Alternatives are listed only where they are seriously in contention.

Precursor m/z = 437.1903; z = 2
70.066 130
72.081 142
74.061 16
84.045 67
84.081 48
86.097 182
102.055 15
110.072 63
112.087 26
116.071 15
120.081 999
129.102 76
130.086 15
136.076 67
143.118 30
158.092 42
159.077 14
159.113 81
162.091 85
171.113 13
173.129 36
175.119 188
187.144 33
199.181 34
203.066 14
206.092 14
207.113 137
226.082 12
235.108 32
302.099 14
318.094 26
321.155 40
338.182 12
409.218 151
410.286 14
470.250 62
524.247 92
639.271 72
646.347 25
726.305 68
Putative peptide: FSDDAYR (0.99)
Modifications: none; Calculated monoisotopic mass: 872.3664 Da; Error: -0.5 ppm; Share of listed intensity explained: 62%; Backbone bonds with an ion: 6 of 6; Stretches of unproven order: none
Annotated peaks:
mz,ion
112.087,immonium R-NH3
120.081,immonium F
136.076,immonium Y
158.092,y1-NH3+
175.119,y1+
203.066,internal-SD
207.113,a2+
235.108,b2+
302.099,internal-DDA
318.094,internal-SDD
321.155,y2-NH3+
338.182,y2+
409.218,y3+
524.247,y4+
639.271,y5+
726.305,y6+

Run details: Material from Hyphomicrobium sp. MC8b was analysed. Sample conditions: strain: MC8b; material: cells; medium: mineral minimal medium; time: exponential phase; genome: PRJEB40967. The digest was prepared with trypsin. Spectra from Q Exactive HF.